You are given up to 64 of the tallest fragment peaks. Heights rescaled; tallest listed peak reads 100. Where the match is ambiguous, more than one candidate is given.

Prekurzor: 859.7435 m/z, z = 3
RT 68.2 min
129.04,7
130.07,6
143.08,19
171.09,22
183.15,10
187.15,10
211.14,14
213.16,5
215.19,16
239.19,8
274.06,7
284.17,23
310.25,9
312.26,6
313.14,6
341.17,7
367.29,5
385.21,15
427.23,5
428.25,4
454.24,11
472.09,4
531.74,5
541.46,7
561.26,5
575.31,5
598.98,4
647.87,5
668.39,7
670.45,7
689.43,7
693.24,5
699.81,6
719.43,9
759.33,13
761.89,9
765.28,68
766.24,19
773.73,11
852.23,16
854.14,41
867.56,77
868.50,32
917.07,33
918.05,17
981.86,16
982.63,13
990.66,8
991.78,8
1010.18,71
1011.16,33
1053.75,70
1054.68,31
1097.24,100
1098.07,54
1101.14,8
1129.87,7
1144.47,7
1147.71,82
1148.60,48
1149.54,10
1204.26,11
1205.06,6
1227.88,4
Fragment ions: 310.25 y2+ | 867.56 y15++ | 917.07 y16++ | 981.86 y17++ | 1010.18 y18++ | 1053.75 y19++ | 1097.24 y20++ | 1147.71 y21++ | 765.28 y21+++ | 1204.26 y22++ | 171.09 b2+ | 284.17 b3+ | 385.21 b4+ | 472.09 b5+ | 699.81 b15++ | 129.04 y1-H2O+ | 367.29 b4-H2O+ | 454.24 b5-H2O+ | 143.08 a2+ | 854.14 p-H2O+++
Leading candidate: GLLTSSGEVPDDLGGRSDFYNSYK [very likely, 90%]
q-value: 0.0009
Taxon: Mus musculus
Observed mass: 2576.209 Da
Residues the ladder does not order: G1-L2, P10-G15, R16-S22, Y23-K24

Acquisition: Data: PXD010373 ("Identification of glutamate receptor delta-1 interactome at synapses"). Taxon: Mus musculus. Sample conditions: strain: Swiss; material: brain synaptic membrane fraction; time: postnatal day 15; extract: immunoprecipitation, on-bead tryptic digest. Proteins were cut into peptides with trypsin. The instrument in this experiment was Orbitrap Fusion Lumos; ions were fragmented by HCD. Fragments were measured at unit resolution, so match them within 0.5 m/z.